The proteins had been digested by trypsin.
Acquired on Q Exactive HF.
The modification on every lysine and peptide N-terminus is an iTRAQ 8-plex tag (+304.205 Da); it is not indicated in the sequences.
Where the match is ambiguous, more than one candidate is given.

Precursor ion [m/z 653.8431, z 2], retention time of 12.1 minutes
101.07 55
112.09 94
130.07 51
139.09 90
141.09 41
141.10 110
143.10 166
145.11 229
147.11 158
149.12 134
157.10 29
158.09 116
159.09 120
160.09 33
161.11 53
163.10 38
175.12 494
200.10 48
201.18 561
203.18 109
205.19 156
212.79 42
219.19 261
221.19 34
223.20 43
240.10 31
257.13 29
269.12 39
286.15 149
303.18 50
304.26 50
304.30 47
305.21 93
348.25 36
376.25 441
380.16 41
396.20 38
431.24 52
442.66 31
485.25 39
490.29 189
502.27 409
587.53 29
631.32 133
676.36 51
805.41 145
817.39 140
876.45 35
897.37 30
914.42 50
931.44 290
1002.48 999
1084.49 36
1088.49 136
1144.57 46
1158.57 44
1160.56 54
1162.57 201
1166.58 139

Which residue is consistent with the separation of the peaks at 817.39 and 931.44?
Here the gap is 114.05, a match for asparagine (N) with its residue mass of 114.04.

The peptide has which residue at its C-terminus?
Arginine, symbol R.

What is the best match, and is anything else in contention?
ANWEAQQR, very strong

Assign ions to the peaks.
175.12 -> y(1), 303.18 -> y(2), 431.24 -> y(3), 502.27 -> y(4), 631.32 -> y(5), 817.39 -> y(6), 931.44 -> y(7), 376.25 -> b(1), 490.29 -> b(2), 805.41 -> b(4), 876.45 -> b(5), 158.09 -> y(1)-NH3, 286.15 -> y(2)-NH3, 485.25 -> y(4)-NH3, 914.42 -> y(7)-NH3, 348.25 -> a(1), 101.07 -> imm Q, 112.09 -> imm R-NH3, 159.09 -> imm W, 305.21 -> whole tag

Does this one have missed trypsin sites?
No missed sites.